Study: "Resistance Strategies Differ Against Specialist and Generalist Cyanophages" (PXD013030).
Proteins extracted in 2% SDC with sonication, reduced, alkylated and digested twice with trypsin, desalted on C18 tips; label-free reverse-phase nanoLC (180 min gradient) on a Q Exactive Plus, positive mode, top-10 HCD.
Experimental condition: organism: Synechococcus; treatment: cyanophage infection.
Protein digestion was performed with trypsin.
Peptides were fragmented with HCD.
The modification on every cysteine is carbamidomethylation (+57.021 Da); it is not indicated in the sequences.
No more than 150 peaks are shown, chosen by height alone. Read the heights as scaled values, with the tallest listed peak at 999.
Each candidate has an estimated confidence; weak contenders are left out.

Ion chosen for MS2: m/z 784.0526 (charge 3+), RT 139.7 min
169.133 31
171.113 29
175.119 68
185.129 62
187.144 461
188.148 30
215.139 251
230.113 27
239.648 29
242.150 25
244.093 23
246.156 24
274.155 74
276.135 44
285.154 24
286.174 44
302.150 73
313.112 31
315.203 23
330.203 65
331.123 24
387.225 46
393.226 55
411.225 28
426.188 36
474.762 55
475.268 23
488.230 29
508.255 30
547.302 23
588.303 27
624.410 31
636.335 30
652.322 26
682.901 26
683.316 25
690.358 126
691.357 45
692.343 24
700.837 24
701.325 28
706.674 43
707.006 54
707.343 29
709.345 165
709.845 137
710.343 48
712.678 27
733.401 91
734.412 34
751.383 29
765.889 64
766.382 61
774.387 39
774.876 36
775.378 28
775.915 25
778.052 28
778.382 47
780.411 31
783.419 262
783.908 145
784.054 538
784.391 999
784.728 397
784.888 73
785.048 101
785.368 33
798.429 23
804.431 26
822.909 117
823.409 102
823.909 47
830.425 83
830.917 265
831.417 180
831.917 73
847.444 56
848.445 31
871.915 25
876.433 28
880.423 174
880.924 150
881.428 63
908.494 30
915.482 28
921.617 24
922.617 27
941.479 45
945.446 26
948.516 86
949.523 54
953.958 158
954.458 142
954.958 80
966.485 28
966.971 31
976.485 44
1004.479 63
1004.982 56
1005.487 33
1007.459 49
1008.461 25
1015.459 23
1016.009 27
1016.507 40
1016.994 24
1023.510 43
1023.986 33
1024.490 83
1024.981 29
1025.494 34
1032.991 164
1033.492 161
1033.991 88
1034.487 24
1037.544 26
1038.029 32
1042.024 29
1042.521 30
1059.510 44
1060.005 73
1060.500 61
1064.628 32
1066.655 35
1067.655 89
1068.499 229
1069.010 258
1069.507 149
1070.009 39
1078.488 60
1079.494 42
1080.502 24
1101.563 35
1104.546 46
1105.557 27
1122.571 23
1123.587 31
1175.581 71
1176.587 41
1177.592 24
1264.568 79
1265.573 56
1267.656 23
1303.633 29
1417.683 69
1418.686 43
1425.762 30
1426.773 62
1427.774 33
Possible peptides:
1) TLAGTFDNINQAQENPKDFAR (prob. 0.99)
Elemental formula: C101H156N30O35 | Calculated mass: 2349.1349 Da | Precursor neutral mass: 2349.136 Da | Residues whose order the peaks leave open: T1-L2, P16-K17
Fragment annotation:
mz,ion
175.119,y1
185.129,LA internal
187.144,a2
188.148,a2 isotope
215.139,b2
230.113,AGT internal
242.150,LAG internal
244.093,EN internal
246.156,y2
286.174,b3
393.226,y3
508.255,y4
652.322,y11++
700.837,y12-NH3++
709.345,y12++
709.845,y12++ isotope
710.343,y12++ 2nd isotope
712.678,y19+++
733.401,y6
765.889,y13++
778.052,parent-H2O+++
778.382,parent-NH3+++
784.054,parent+++
784.391,parent+++ isotope
784.728,parent+++ 2nd isotope
822.909,y14++
823.409,y14++ isotope
823.909,y14++ 2nd isotope
830.425,y7-NH3
847.444,y7
848.445,y7 isotope
871.915,y15-NH3++
880.423,y15++
880.924,y15++ isotope
881.428,y15++ 2nd isotope
945.446,y16-NH3++
953.958,y16++
954.458,y16++ isotope
954.958,y16++ 2nd isotope
976.485,y8
1004.479,y17++
1004.982,y17++ isotope
1005.487,y17++ 2nd isotope
1023.986,y18-H2O++
1032.991,y18++
1033.492,y18++ isotope
1033.991,y18++ 2nd isotope
1034.487,y18++ 3rd isotope
1059.510,y19-H2O++
1060.005,y19-NH3++
1060.500,y19-NH3++ isotope
1068.499,y19++
1069.010,y19++ isotope
1069.507,y19++ 2nd isotope
1070.009,y19++ 3rd isotope
1104.546,y9
1105.557,y9 isotope
1175.581,b11
1176.587,b11 isotope
1177.592,b11 2nd isotope
1303.633,y11
1417.683,y12
1418.686,y12 isotope